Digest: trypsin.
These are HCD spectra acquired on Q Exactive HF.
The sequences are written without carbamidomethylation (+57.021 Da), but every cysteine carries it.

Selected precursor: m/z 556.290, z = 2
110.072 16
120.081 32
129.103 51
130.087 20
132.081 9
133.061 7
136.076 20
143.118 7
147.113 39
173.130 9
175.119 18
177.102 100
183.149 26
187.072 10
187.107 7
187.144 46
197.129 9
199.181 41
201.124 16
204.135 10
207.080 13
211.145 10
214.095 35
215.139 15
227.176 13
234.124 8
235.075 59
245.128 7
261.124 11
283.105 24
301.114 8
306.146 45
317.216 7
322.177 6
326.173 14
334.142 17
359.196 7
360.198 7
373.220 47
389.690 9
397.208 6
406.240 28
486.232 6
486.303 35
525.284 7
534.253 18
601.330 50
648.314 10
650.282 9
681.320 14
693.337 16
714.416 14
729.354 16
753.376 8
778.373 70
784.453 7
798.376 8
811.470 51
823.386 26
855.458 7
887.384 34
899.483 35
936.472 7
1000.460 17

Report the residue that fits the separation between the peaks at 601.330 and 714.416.
Observed 113.086, residue mass 113.084, matched to leucine or isoleucine (L/I).

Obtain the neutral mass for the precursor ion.
1110.565 Da, i.e. (m/z − 1.00728) × 2.

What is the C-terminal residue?
R, that is, arginine.

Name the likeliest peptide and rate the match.
EGNPIDIPTR
Est. probability: 0.99

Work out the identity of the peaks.
175.12 y1, 373.22 y3, 486.30 y4, 601.33 y5, 714.42 y6, 811.47 y7, 406.24 y7^2+, 187.07 b2, 301.11 b3, 283.11 b3-H2O, 326.17 internal-PID

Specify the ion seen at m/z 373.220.
The ion y3 gives the peak at m/z 373.220; it corresponds to the last 3 residues (PTR), charge 1+.

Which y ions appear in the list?
y1, y3, y4, y5, y6 and y7.

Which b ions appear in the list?
b2 and b3.

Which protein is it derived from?
Endonuclease domain-containing 1 protein (si:ch211-133n4.9, B0R0N8), residues 254 to 263.